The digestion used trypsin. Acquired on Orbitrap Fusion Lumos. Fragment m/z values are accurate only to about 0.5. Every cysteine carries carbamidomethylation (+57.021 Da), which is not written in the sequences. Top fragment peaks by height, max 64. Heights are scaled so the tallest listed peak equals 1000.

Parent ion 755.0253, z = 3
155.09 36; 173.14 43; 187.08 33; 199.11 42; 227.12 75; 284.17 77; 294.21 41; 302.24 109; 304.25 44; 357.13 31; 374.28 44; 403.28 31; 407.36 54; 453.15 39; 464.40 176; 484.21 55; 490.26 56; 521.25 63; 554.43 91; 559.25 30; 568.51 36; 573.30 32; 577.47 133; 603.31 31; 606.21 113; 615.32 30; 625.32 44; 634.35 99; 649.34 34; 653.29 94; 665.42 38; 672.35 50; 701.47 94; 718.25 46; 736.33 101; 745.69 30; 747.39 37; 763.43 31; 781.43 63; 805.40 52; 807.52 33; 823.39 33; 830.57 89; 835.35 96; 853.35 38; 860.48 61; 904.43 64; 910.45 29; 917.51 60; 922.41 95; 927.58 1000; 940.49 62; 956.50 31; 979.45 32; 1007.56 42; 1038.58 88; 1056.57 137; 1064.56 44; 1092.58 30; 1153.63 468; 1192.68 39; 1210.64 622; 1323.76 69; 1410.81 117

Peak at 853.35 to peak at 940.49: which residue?
Gap 87.14: serine (S), residue mass 87.03.

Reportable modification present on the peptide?
Negative.

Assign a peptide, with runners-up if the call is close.
* ADDMGYTVSIGPEPEFFLFK (confidence 0.99)

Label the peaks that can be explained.
294.21 (y(2)); 407.36 (y(3)); 554.43 (y(4)); 701.47 (y(5)); 830.57 (y(6)); 927.58 (y(7)); 464.40 (y(7)^2); 1056.57 (y(8)); 1153.63 (y(9)); 577.47 (y(9)^2); 1210.64 (y(10)); 606.21 (y(10)^2); 1323.76 (y(11)); 1410.81 (y(12)); 187.08 (b(2)); 302.24 (b(3)); 490.26 (b(5)); 653.29 (b(6)); 853.35 (b(8)); 940.49 (b(9)); 1038.58 (y(8)-18); 1192.68 (y(10)-18); 284.17 (b(3)-18); 736.33 (b(7)-18); 835.35 (b(8)-18); 922.41 (b(9)-18); 1092.58 (b(11)-18); 625.32 (a(6))

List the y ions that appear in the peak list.
y2, y3, y4, y5, y6, y7, y8, y9, y10, y11 and y12.

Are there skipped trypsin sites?
No site was missed.

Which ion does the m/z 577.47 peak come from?
You are looking at y(9)^2 at m/z 577.47, which corresponds to the last 9 residues (PEPEFFLFK), charge 2+.

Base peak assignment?
m/z 927.58 is identified as y(7), representing the last 7 residues (PEFFLFK), charge 1+.